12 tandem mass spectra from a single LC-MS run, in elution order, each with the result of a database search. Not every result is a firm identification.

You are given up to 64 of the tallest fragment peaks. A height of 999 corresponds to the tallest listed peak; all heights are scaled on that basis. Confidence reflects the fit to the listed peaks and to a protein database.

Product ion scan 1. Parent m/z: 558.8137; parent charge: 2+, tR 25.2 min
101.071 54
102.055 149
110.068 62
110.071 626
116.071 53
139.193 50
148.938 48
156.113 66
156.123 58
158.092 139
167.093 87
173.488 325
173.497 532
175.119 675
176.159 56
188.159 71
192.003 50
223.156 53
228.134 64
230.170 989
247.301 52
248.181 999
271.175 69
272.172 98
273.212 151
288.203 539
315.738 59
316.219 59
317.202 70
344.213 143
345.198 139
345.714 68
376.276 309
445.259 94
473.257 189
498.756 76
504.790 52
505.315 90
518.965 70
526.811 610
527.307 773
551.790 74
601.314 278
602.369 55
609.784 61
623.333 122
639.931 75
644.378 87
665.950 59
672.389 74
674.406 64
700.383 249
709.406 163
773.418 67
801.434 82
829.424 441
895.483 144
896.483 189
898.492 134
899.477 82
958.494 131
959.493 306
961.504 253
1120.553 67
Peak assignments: 175.119 [y1 +R]; 288.203 [y2 +I]; 644.378 [y5 +QVE]; 773.418 [y6 +E]; 344.213 [b1 +[+229.1629]-N]; 473.257 [b2 +E]; 601.314 [b3 +Q]; 700.383 [b4 +V]; 829.424 [b5 +E]; 158.092 [y1-NH3]; 271.175 [y2-NH3]; 316.219 [a1]; 445.259 [a2]; 672.389 [a4]; 801.434 [a5]; 101.071 [imm Q]; 102.055 [imm E]; 230.170 [intact tag]
Rank 1: [+229.1629]-NEQVEIR (leaning)

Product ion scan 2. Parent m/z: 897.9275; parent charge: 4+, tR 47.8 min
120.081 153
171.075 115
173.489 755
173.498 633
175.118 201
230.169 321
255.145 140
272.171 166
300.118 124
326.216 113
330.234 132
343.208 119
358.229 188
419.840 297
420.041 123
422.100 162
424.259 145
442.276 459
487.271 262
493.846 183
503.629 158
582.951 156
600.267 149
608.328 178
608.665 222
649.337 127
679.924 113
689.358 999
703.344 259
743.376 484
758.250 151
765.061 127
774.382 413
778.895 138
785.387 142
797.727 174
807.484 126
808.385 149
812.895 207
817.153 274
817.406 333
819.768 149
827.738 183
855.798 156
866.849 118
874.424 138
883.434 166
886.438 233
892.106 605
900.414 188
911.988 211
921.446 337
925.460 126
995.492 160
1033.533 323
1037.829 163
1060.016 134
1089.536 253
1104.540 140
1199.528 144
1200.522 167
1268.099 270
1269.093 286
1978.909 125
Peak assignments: no assignments
Rank 1: unassigned

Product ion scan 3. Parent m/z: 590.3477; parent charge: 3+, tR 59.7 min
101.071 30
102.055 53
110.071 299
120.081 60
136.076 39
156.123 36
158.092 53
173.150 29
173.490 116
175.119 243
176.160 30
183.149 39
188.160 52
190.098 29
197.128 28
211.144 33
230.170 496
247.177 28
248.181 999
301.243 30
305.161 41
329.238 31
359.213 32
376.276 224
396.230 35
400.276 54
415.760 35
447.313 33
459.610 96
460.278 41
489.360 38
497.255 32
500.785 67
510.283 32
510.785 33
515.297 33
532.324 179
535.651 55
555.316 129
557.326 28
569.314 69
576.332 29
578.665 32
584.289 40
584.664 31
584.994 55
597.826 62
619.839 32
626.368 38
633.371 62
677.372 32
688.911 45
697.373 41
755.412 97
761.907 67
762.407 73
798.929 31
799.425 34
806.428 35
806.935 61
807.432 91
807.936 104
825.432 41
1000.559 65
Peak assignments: no assignments
Rank 1: unknown

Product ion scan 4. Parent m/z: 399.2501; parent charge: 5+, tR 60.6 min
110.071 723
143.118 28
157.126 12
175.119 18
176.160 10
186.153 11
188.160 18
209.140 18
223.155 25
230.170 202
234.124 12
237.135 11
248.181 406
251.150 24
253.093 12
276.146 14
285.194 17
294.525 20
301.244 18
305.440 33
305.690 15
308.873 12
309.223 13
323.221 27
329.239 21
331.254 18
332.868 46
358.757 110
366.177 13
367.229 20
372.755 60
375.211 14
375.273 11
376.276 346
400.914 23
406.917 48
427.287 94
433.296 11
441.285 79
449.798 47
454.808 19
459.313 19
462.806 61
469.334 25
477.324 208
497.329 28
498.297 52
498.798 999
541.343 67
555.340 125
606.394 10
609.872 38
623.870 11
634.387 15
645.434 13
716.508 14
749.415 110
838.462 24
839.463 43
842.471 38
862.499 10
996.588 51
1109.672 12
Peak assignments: no assignments
Rank 1: not identified

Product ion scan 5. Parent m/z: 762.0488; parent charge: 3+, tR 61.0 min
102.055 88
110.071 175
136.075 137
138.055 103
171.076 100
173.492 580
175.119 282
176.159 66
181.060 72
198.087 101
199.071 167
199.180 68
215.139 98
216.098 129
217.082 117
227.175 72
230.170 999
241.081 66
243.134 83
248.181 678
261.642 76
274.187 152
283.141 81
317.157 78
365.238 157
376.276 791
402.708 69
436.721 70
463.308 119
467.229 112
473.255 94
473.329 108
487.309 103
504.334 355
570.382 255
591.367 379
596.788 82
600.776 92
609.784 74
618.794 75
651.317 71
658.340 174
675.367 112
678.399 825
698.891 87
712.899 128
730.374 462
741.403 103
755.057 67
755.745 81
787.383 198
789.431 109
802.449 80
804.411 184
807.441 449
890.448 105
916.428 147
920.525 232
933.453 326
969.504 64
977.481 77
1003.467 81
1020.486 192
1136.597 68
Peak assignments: no assignments
Rank 1: no reliable match

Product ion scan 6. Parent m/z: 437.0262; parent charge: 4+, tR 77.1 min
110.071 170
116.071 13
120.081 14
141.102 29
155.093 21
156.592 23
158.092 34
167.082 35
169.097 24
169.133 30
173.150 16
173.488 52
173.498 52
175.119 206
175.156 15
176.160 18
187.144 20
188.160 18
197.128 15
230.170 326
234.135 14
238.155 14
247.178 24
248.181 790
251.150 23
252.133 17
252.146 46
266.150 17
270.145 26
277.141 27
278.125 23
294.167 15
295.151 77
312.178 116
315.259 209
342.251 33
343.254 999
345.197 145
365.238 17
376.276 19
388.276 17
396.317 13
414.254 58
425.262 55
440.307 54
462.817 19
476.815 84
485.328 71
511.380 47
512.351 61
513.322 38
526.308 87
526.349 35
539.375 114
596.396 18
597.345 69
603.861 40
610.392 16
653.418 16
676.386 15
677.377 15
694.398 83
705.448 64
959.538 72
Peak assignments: no assignments
Rank 1: no confident match

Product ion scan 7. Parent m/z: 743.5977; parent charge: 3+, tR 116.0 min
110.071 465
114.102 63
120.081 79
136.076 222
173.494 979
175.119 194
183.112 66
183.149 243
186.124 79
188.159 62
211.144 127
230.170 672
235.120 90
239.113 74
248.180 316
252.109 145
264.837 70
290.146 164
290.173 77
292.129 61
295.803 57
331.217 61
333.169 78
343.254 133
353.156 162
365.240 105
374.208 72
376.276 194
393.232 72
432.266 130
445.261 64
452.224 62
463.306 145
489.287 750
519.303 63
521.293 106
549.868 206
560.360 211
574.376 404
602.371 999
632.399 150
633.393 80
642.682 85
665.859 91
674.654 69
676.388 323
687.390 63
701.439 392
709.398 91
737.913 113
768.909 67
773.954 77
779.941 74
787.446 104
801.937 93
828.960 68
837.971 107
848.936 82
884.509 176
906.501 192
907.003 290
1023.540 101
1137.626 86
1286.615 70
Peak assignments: no assignments
Rank 1: no confident match

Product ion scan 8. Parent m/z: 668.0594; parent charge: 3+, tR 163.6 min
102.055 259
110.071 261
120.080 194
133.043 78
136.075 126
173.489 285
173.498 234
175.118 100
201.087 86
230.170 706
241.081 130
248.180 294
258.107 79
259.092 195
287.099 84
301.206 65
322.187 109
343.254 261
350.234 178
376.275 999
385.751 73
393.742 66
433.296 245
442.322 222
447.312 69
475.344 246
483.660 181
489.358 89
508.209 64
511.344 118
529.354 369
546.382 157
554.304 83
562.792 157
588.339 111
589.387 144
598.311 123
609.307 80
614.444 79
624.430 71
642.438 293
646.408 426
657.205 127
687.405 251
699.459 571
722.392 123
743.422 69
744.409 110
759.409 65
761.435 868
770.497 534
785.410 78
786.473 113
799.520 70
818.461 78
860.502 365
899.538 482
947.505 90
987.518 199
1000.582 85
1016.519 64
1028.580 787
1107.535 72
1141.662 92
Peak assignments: 376.275 [y1 +K[+229.1629]]; 489.358 [y2 +I]; 343.254 [b1 +[+229.1629]-L]; 442.322 [b2 +V]; 770.497 [b5 +LNT]; 899.538 [b6 +E]; 102.055 [imm E]; 230.170 [intact tag]
Rank 1: [+229.1629]-LVLNTEVM[+15.9949]APEAIK[+229.1629] (leaning)
Likely co-fragmented peptide: [+229.1629]-AMGVVVATGVNTEIGK[+229.1629]/3 at m/z 668.72, with 433.296 [y2]; 546.382 [y3]; 588.339 [b4]; 687.405 [b5]; 786.473 [b6]

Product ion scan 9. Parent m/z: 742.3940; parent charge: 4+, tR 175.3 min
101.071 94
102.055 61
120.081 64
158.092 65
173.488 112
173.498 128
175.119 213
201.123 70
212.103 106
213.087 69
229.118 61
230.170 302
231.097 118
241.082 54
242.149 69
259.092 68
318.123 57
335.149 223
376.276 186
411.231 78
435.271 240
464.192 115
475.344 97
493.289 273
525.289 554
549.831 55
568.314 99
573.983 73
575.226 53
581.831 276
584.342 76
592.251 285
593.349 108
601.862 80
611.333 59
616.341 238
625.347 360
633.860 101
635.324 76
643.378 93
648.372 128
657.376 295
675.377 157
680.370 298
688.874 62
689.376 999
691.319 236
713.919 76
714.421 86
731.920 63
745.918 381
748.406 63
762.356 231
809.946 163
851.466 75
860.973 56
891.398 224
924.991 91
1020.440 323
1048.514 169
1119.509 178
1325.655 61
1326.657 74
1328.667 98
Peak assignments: no assignments
Rank 1: no confident match
A peptide near this m/z would explain some peaks: [+229.1629]-K[+229.1629]M[+15.9949]EADLSQLQTEVEEAVQEC[+57.0215]R/4 at m/z 742.62, with 175.119 [y1]; 335.149 [y2]; 464.192 [y3]; 592.251 [y4]; 691.319 [y5]; 762.356 [y6]; 891.398 [y7]; 1020.440 [y8]; 1119.509 [y9]

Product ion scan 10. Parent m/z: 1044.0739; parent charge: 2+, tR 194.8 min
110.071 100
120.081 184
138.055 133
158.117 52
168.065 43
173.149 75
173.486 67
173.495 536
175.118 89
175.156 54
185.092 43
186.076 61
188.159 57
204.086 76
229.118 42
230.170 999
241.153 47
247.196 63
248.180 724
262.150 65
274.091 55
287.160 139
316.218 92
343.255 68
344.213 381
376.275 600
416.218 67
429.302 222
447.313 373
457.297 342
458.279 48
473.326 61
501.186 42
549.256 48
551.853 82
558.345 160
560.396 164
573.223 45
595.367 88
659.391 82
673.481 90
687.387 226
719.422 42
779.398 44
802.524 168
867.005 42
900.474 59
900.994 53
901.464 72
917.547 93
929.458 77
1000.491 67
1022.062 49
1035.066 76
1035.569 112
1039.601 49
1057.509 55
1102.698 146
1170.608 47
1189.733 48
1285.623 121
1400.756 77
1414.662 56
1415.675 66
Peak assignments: no assignments
Rank 1: no peptide assigned

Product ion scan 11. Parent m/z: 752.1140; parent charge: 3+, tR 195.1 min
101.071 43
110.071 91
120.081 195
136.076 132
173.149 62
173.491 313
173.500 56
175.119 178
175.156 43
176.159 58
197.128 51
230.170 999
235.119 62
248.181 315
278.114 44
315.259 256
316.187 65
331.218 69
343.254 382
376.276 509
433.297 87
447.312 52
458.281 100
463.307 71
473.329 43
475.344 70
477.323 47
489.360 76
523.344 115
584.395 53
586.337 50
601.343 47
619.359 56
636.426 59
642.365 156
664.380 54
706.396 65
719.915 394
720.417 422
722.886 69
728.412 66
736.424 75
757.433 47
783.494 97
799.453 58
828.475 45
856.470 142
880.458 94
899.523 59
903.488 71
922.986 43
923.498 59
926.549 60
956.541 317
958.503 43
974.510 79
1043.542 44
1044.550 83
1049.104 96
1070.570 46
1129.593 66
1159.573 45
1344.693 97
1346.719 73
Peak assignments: 376.276 [y1 +K[+229.1629]]; 523.344 [y2 +F]; 636.426 [y3 +L]; 783.494 [y4 +F]; 956.541 [y12²⁺]; 343.254 [b1 +[+229.1629]-L]; 757.433 [b5]; 736.424 [b9²⁺]; 315.259 [a1]; 120.081 [imm F]; 230.170 [intact tag]
Rank 1: [+229.1629]-LPTSEEK[+229.1629]LDFLFK[+229.1629] (fairly confident)
Mods: a TMT 6/10/11-plex tag on the N-terminus, a TMT 6/10/11-plex tag on K7 and a TMT 6/10/11-plex tag on K13 | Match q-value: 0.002 | Order taken from the database: P2-E5, E6-D9
Likely co-fragmented peptide: [+229.1629]-LNEAAAGLNQAATELVQASR/3 at m/z 752.74, with 175.119 [y1]; 586.337 [b3]; 728.412 [b5]; 799.453 [b6]; 856.470 [b7]; 903.488 [y8]

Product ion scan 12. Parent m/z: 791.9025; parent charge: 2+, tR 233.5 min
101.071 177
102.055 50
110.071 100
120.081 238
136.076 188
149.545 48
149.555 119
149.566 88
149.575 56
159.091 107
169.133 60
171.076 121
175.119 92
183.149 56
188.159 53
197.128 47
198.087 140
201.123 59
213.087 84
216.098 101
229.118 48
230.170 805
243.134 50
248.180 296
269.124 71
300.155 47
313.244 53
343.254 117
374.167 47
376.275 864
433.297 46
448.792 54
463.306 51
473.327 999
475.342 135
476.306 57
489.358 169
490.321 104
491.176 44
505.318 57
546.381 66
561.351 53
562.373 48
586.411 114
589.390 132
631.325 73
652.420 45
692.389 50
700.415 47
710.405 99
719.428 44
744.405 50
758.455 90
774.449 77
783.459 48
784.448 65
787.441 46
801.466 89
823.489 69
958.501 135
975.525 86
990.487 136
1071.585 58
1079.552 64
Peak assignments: no assignments
Rank 1: unassigned

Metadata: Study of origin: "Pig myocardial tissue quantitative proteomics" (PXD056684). Biological source: Sus scrofa domesticus. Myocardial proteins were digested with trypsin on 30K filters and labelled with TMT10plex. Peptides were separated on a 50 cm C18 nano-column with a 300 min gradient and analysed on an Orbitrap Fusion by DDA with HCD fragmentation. Recorded for this sample: strain: Large White; material: myocardial tissue. Digestion protease: trypsin. The instrument in this experiment was Orbitrap Fusion; ions were fragmented by HCD.